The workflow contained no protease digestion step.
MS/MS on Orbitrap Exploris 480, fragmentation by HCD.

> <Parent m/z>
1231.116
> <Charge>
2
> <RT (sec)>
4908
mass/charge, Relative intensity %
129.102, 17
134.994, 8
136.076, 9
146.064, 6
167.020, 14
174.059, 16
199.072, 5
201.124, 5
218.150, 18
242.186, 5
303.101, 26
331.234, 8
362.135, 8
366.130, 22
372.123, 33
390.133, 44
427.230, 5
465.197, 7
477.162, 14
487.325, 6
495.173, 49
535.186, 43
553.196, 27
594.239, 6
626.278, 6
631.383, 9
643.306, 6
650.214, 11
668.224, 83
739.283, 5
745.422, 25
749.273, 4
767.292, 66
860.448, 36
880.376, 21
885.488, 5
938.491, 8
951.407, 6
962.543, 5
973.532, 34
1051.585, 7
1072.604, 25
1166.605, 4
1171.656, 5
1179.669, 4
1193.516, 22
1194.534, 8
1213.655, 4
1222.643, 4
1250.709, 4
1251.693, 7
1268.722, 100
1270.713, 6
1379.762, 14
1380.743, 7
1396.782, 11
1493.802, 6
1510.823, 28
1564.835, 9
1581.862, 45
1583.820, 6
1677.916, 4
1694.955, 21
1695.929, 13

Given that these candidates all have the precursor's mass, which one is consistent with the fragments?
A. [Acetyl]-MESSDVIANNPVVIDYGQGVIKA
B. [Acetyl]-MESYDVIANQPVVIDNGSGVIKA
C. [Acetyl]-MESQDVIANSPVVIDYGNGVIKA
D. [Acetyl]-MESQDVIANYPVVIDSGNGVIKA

Selected: B, [Acetyl]-MESYDVIANQPVVIDNGSGVIKA. For the b and y ions, the match counts are 7 for A, 22 for B, 6 for C and 13 for D.

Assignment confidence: 0.99
Interpreted peaks:
* 218.150 = y2
* 331.234 = y3
* 487.325 = y5
* 631.383 = y7
* 745.422 = y8
* 860.448 = y9
* 973.532 = y10
* 1072.604 = y11
* 1268.722 = y13
* 1396.782 = y14
* 1510.823 = y15
* 1581.862 = y16
* 1694.955 = y17
* 174.059 = b1
* 303.101 = b2
* 390.133 = b3
* 553.196 = b4
* 668.224 = b5
* 767.292 = b6
* 880.376 = b7
* 951.407 = b8
* 1193.516 = b10
* 201.124 = y2-NH3
* 1250.709 = y13-H2O
* 1251.693 = y13-NH3
* 1379.762 = y14-NH3
* 1493.802 = y15-NH3
* 1564.835 = y16-NH3
* 1677.916 = y17-NH3
* 372.123 = b3-H2O
* 535.186 = b4-H2O
* 650.214 = b5-H2O
* 146.064 = a1
* 362.135 = a3
* 242.186 = int. IK
* 366.130 = int. SYD
* 427.230 = int. IANQ
* 465.197 = int. SYDV
* 495.173 = int. ESYD
* 136.076 = imm. Y